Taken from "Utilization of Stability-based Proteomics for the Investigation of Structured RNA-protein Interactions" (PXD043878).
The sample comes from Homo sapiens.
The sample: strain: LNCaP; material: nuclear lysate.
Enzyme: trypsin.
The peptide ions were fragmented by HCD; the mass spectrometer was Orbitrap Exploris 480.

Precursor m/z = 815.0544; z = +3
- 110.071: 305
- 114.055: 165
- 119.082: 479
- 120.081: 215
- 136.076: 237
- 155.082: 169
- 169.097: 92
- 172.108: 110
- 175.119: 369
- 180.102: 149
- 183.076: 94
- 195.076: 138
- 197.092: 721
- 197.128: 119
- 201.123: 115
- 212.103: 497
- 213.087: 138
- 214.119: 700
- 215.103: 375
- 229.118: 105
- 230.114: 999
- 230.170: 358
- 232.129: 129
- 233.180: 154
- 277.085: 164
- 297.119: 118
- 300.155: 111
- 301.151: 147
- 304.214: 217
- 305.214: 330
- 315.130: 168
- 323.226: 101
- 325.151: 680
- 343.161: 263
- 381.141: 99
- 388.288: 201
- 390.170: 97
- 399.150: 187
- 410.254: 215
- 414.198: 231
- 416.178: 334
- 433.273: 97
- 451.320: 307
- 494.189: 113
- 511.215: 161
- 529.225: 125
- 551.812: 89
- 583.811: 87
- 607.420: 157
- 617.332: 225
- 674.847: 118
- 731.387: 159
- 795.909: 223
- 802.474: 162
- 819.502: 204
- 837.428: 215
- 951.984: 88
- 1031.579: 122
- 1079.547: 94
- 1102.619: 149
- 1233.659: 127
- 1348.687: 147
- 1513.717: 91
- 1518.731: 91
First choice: [Acetyl]-ATQADLM[Oxidation]ELDMAM[Oxidation]EPDRK[TMTpro], 50% / [Acetyl]-ATQADLMELDM[Oxidation]AM[Oxidation]EPDRK[TMTpro], 45%
The peaks do not settle the modification site.
Assignments (best match): 114.055 b1+, 197.092 b2-H2O+, 215.103 b2+, 300.155 ADL internal, 301.151 TQA internal, 304.214 y2++, 305.214 cleaved tag, 315.130 QAD internal, 325.151 b3-H2O+, 343.161 b3+, 390.170 LM[Oxidation]E internal, 410.254 y4++, 414.198 b4+, 416.178 TQAD internal, 451.320 y1+, 511.215 b5-H2O+, 529.225 b5+, 551.812 y7-CH4SO++, 583.811 y7++, 607.420 y2+, 802.474 y4-NH3+, 819.502 y4+, 1031.579 y6-CH4SO+, 1102.619 y7-CH4SO+, 1233.659 y8-CH4SO+, 1348.687 y9-CH4SO+